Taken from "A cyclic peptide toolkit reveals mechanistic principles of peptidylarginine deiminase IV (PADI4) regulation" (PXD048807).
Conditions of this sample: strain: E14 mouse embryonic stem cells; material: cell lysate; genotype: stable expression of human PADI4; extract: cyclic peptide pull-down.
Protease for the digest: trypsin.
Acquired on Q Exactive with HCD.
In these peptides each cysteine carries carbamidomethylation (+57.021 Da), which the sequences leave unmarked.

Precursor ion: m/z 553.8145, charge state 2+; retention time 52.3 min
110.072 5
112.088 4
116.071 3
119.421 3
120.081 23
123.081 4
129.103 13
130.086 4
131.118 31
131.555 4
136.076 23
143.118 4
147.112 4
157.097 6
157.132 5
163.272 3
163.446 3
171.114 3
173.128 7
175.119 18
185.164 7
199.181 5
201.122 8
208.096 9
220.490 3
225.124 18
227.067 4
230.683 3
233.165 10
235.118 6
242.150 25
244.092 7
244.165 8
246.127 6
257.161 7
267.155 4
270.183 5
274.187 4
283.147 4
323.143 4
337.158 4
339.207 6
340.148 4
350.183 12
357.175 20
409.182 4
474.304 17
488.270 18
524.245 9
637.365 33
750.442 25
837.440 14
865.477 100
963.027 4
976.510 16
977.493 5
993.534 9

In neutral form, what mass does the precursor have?
Mass (neutral) 1105.614 Da, computed as (m/z − 1.00728) × 2.

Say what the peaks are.
immonium R-NH3 at 112.088 | immonium Y at 136.076 | SI-CO internal at 173.128 | y1 at 175.119 | SI internal at 201.122 | b2-NH3 at 225.124 | b2 at 242.150 | QD internal at 244.092 | y2-NH3 at 257.161 | y2 at 274.187 | b3-NH3 at 340.148 | b3 at 357.175 | y4 at 474.304 | y8-H2O++ at 488.270 | y5 at 637.365 | y7 at 865.477 | y8-NH3 at 976.510 | y8 at 993.534

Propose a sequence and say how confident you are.
1. LQDLYSIVR: 0.99

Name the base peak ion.
The peak at m/z 865.477 is y7: the last 7 residues (DLYSIVR), charge 1+.

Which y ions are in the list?
y1, y2, y4, y5, y7 and y8.

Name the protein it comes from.
Collagen alpha-1(XVIII) chain (Col18a1, P39061), residues 1644 to 1652.